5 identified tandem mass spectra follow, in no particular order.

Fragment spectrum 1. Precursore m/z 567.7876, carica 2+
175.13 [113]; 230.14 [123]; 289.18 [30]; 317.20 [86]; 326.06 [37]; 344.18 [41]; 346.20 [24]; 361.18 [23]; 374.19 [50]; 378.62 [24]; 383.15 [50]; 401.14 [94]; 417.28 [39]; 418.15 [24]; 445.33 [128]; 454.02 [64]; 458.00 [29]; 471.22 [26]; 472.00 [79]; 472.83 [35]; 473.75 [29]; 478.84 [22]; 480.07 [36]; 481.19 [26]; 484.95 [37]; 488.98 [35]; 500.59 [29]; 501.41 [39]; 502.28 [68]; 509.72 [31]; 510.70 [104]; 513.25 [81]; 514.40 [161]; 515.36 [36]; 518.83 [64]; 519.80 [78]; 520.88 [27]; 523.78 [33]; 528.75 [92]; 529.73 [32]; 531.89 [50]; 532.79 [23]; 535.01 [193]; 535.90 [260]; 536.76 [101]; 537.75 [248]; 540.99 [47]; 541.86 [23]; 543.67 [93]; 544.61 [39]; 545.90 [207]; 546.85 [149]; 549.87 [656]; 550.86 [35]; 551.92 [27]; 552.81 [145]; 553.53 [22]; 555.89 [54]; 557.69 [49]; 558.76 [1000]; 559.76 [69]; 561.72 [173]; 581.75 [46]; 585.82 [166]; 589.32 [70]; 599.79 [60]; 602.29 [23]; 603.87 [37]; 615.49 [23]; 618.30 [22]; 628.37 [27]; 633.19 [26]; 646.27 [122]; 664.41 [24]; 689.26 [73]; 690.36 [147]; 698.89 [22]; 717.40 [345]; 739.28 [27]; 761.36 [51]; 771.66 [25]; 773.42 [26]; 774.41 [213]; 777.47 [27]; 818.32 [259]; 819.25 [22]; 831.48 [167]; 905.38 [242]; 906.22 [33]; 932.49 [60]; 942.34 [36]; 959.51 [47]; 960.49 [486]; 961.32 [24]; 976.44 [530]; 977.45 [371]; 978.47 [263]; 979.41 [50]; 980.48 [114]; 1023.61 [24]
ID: [TMT6plex]-SGAGSGAGGER (near certain, 99%)
Protein's organism: Rattus norvegicus
Assignments: 175.13 [y1], 289.18 [a1], 317.20 [b1], 344.18 [y3-NH3], 361.18 [y3], 374.19 [b2], 417.28 [a3], 445.33 [b3], 471.22 [y5-H2O], 502.28 [b4], 558.76 [parent-H2O++], 589.32 [b5], 628.37 [b6-H2O], 646.27 [b6], 690.36 [y8], 717.40 [b7], 761.36 [y9], 774.41 [b8], 818.32 [y10], 819.25 [y10 M+1], 831.48 [b9], 960.49 [b10], 961.32 [b10 M+1]

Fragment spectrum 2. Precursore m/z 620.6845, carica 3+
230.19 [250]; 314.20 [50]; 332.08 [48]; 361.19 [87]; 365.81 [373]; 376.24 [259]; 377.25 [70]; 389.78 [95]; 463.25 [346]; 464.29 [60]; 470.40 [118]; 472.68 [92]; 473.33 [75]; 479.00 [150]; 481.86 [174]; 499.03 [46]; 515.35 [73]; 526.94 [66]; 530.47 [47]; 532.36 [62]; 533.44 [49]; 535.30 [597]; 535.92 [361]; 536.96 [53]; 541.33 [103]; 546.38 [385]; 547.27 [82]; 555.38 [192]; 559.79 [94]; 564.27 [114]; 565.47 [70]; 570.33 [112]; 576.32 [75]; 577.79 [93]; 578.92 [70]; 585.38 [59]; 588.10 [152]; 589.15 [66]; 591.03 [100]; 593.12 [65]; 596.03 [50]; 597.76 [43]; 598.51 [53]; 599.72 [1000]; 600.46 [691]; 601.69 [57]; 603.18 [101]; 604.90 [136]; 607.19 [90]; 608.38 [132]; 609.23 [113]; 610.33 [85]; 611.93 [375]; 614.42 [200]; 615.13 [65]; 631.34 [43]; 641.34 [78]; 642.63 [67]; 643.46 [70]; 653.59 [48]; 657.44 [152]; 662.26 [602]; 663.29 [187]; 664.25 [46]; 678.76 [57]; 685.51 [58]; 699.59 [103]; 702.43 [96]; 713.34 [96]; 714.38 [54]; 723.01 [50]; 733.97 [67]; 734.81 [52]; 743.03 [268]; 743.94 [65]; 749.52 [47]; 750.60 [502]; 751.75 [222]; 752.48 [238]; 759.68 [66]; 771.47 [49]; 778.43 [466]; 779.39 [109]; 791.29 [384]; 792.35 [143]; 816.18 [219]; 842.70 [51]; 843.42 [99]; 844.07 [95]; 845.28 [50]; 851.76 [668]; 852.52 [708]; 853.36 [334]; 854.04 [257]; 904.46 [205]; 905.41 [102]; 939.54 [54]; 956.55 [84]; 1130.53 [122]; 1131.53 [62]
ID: [TMT6plex]-MWDELPEVVRK[TMT6plex] (near certain, 99%)
Protein's organism: Rattus norvegicus
Assignments: 361.19 [b1], 365.81 [y4++], 376.24 [y1], 377.25 [y1 M+1], 479.00 [y6++], 515.35 [y2-NH3], 532.36 [y2], 535.30 [y7++], 599.72 [y8++], 614.42 [y3-NH3], 631.34 [y3], 657.44 [y9++], 662.26 [b3], 663.29 [b3 M+1], 743.03 [b10++], 750.60 [y10++], 791.29 [b4], 792.35 [b4 M+1], 904.46 [b5], 905.41 [b5 M+1], 956.55 [y6], 1130.53 [b7], 1131.53 [b7 M+1]

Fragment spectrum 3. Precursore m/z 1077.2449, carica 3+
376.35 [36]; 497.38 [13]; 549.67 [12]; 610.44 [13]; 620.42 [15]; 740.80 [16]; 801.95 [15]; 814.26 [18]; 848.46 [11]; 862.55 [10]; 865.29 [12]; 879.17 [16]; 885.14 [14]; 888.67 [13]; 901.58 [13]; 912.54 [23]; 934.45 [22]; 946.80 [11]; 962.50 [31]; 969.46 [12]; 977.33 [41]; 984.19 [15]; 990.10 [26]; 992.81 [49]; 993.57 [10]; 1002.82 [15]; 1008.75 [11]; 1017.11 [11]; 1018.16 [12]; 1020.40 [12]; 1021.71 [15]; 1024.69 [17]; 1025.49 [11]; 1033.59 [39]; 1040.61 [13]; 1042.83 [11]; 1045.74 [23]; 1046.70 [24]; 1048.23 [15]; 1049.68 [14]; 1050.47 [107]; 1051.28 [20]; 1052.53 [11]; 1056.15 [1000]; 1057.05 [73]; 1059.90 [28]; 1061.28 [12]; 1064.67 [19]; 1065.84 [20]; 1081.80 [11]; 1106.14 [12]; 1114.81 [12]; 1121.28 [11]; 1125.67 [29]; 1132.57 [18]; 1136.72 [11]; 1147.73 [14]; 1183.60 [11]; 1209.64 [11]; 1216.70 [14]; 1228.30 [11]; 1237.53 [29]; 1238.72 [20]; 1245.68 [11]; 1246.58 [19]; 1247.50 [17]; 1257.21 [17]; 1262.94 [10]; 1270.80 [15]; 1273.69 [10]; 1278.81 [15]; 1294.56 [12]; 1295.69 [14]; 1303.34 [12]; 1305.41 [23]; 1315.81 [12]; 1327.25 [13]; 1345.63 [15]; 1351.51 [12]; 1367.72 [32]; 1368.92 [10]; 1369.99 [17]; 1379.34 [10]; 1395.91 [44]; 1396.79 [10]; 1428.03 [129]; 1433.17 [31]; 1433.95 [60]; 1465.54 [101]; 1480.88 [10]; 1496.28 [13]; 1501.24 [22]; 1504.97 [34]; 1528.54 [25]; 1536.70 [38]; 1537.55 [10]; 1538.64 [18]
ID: [TMT6plex]-APVIM[Oxidation]GSTEDVQEFLEIYNK[TMT6plex]DK[TMT6plex] (near certain, 99%)
Protein's organism: Rattus norvegicus
Assignments: 376.35 [y1], 962.50 [y4], 977.33 [y21+++], 992.81 [y12++], 1050.47 [y13++], 1125.67 [y5], 1367.72 [y7], 1368.92 [y7 M+1], 1428.03 [b21++], 1465.54 [y21++]

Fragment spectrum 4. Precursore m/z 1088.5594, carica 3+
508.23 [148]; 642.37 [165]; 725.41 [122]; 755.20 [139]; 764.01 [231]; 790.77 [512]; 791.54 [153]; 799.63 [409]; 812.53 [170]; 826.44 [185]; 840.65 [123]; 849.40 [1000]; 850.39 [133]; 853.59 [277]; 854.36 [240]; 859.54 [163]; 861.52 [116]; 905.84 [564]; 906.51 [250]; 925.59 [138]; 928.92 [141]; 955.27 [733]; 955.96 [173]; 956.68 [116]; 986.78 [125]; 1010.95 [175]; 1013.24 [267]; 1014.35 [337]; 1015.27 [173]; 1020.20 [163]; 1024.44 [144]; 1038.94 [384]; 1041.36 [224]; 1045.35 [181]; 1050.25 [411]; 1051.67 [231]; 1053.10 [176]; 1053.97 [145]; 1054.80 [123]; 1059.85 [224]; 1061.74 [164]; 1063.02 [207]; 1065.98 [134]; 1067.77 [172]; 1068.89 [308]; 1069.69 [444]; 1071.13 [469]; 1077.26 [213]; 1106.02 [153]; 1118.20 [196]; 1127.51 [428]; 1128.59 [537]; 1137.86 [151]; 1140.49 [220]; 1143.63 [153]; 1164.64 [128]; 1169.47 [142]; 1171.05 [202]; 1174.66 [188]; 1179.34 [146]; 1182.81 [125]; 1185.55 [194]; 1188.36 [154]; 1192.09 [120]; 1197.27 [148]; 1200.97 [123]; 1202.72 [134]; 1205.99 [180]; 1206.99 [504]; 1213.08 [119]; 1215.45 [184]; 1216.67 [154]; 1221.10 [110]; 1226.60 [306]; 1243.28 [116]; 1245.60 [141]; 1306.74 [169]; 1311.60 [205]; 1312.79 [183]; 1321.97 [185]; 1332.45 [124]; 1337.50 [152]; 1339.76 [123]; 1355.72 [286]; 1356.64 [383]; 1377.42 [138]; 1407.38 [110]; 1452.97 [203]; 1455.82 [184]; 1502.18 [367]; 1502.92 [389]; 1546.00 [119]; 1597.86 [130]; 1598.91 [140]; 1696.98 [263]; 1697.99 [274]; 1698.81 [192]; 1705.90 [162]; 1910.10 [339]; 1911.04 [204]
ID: [TMT6plex]-EGLIGLLQEENTAVLVEVNC[Carbamidomethyl]ETDFVSR (very likely, 90%)
Protein's organism: Rattus norvegicus
Assignments: 508.23 [y4], 642.37 [b4], 790.77 [b13-H2O++], 799.63 [b13++], 812.53 [b6], 849.40 [b14++], 853.59 [y7], 905.84 [b15++], 925.59 [b7], 955.27 [b16++], 1068.89 [b18++], 1106.02 [y19++], 1127.51 [y9], 1164.64 [b9-H2O], 1182.81 [b9], 1226.60 [y10], 1311.60 [y23++ or b10], 1355.72 [y11], 1502.18 [b25++], 1597.86 [b13], 1598.91 [b13 M+1], 1696.98 [b14], 1697.99 [b14 M+1]

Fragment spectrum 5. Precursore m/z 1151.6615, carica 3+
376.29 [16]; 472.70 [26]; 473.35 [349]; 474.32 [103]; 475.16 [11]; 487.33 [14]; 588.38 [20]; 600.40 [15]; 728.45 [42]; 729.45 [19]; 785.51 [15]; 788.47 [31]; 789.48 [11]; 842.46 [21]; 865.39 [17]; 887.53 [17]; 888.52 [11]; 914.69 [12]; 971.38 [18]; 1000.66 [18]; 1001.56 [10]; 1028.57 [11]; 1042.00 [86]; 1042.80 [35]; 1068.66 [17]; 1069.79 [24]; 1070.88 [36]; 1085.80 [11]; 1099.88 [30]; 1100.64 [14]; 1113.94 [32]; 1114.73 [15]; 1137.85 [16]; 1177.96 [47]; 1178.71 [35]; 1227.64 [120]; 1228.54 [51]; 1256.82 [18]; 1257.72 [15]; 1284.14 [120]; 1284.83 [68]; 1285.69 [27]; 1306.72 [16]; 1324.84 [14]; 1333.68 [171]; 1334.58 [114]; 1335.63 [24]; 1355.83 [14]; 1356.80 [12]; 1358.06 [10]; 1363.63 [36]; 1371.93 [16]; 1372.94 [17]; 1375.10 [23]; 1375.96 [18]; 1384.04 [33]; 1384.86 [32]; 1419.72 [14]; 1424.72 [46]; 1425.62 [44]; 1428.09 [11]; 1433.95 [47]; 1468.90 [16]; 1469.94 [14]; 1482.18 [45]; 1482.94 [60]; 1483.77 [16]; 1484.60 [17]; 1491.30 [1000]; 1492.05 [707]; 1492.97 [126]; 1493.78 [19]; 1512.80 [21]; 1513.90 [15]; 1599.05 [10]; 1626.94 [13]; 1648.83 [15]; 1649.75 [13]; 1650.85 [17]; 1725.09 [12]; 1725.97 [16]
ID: [TMT6plex]-TGVLQGGPESEVEIVK[TMT6plex]GSQVLVTVDPK[TMT6plex] (near certain, 99%)
Protein's organism: Rattus norvegicus
Assignments: 473.35 [y2], 474.32 [y2 M+1], 588.38 [y3], 728.45 [b5], 729.45 [b5 M+1], 788.47 [y5], 789.48 [y5 M+1], 842.46 [b7], 1042.00 [b16++ or y26+++], 1099.88 [y8], 1113.94 [b18++], 1177.96 [b19++], 1227.64 [y9 or b20++], 1284.14 [b21++], 1284.83 [b11], 1285.69 [b11 M+1], 1333.68 [b22++], 1363.63 [y22++], 1491.30 [b25++], 1512.80 [b13], 1513.90 [b13 M+1]

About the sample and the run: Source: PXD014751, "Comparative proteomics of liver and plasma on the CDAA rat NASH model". The biological material was derived from Rattus norvegicus. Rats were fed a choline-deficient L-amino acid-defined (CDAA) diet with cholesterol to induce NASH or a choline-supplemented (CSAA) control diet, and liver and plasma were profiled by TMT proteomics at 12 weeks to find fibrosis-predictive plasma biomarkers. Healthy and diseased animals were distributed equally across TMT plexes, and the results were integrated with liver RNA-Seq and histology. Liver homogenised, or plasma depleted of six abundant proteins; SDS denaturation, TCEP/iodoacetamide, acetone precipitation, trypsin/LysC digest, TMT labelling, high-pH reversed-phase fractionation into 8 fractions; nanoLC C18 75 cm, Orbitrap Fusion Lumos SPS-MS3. Conditions of this sample: strain: Han Wistar (RjHan:WI); time: 12 weeks on diet; diet: CDAA and CSAA animals mixed in one TMT plex. Proteolysis: trypsin. Setup: Orbitrap Fusion Lumos, CID. Expect fragment mass errors of up to 0.5 m/z.